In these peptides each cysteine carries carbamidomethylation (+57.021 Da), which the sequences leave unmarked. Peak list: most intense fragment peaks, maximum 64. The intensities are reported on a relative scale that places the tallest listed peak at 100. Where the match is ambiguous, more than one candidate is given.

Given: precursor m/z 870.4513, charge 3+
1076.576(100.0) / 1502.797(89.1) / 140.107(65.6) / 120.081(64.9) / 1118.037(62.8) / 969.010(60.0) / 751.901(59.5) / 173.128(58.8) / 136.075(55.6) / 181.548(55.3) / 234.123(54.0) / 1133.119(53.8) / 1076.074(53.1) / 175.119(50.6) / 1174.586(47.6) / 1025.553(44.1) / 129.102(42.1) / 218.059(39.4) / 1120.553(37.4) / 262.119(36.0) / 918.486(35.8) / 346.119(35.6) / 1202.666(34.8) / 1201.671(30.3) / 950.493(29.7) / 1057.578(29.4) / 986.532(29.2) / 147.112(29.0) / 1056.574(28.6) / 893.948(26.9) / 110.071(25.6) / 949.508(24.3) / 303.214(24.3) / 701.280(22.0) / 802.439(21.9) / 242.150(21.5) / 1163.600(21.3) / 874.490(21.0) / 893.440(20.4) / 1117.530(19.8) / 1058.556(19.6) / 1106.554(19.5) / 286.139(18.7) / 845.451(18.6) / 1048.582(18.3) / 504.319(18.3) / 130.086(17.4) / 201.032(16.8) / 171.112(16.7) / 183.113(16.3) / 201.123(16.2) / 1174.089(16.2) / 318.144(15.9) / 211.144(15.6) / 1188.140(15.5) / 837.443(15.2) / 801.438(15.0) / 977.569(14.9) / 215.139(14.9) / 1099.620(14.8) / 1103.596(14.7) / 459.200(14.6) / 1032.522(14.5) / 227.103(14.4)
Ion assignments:
175.119: y1+
303.214: y2+
802.439: y6+
949.508: y7+
1048.582: y8+
1163.600: y9+
1502.797: y12+
751.901: y12++
801.438: y13++
918.486: y15++
969.010: y16++
1025.553: y17++
1076.074: y18++
218.059: b2+
346.119: b3+
459.200: b4+
1188.140: y20-NH3++
120.081: imm. F
1076.576: y18++ isotope
Call: GCQLTITFSVPNKDVFQELEKR, probability 99%
Mods: only the fixed ones
Calculated monoisotopic mass: 2608.3319 Da
Explained intensity: 38%
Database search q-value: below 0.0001
Source protein: Kynureninase (KYNU, Q16719)
Location: 400-421
Protein's organism: Homo sapiens

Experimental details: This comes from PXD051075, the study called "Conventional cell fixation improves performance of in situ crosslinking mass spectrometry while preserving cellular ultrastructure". Species in the dataset: Escherichia coli and Homo sapiens. Experimental condition: strain: A549; material: cells; treatment: 4% formaldehyde fixation; dose: 1 mM labeling reagent; time: 30 min labeling; medium: Ham's F-12K with 10% FBS. The sample was digested using trypsin. MS2 spectra: HCD, acquired on Orbitrap Eclipse.